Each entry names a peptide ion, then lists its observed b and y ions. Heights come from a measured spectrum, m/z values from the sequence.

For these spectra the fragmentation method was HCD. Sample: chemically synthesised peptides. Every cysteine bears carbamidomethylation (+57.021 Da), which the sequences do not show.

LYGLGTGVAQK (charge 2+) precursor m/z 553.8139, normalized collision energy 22
#1 830.473:999 = y9
#2 660.367:539 = y7
#3 277.155:500 = b2
#4 334.176:300 = b3
#5 497.272:170 = y10^2
#6 447.260:120 = b4
#7 773.452:90 = y8
#8 993.536:90 = y10
#9 346.208:80 = y3
#10 502.298:80 = y5
#11 603.346:80 = y6
#12 147.113:50 = y1
#13 275.171:30 = y2
#14 415.740:30 = y9^2
#15 504.282:20 = b5
#16 605.329:20 = b6
#17 761.419:20 = b8
#18 960.515:20 = b10
#19 445.277:10 = y4

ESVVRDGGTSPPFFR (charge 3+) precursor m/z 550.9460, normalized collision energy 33
#1 566.309:999 = y4
#2 663.361:629 = y5
#3 332.184:470 = y5^2
#4 668.344:210 = y12^2
#5 175.119:160 = y1
#6 717.878:130 = y13^2
#7 750.393:120 = y6
#8 283.658:90 = y4^2
#9 469.256:80 = y3
#10 761.394:80 = y14^2
#11 988.469:80 = b10
#12 618.810:70 = y11^2
#13 217.082:60 = b2
#14 571.320:60 = b5
#15 686.347:50 = b6
#16 851.441:50 = y7
#17 901.437:50 = b9
#18 965.484:50 = y9
#19 322.187:40 = y2
#20 743.368:40 = b7
#21 800.390:40 = b8
#22 1080.511:20 = y10
#23 375.700:10 = y6^2

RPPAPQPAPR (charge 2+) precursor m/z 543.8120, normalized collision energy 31
#1 930.516:999 = y9
#2 465.761:529 = y9^2
#3 815.452:340 = b8
#4 647.362:230 = b6
#5 833.463:200 = y8
#6 175.119:120 = y1
#7 372.711:90 = b7^2
#8 665.373:90 = y6
#9 408.230:70 = b8^2
#10 422.251:70 = b4
#11 324.185:60 = b6^2
#12 440.262:60 = y4
#13 912.505:60 = b9
#14 272.172:50 = y2
#15 417.235:40 = y8^2
#16 254.161:20 = b2
#17 333.190:20 = y6^2

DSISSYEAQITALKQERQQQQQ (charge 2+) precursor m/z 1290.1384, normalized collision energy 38
#1 1072.513:999 = y8
#2 1200.608:971 = y9
#3 815.412:763 = y6
#4 944.454:597 = y7
#5 316.150:569 = b3
#6 403.182:541 = b4
#7 1313.692:541 = y10
#8 1384.729:527 = y11
#9 1485.777:527 = y12
#10 203.066:430 = b2
#11 147.076:264 = y1
#12 782.320:208 = b7
#13 853.357:208 = b8
#14 653.278:180 = b6
#15 1598.861:166 = y13
#16 490.214:153 = b5
#17 275.135:111 = y2
#18 981.416:83 = b9
#19 899.482:69 = y15^2

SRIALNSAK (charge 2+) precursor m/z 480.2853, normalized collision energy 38
#1 147.113:999 = y1
#2 655.389:739 = b6
#3 541.346:559 = b5
#4 742.421:450 = b7
#5 428.262:330 = b4
#6 218.150:280 = y2
#7 813.458:190 = b8
#8 305.182:160 = y3
#9 244.140:120 = b2
#10 419.225:70 = y4
#11 532.309:70 = y5
#12 603.346:70 = y6
#13 371.714:60 = b7^2
#14 357.224:40 = b3
#15 716.430:40 = y7
#16 328.198:30 = b6^2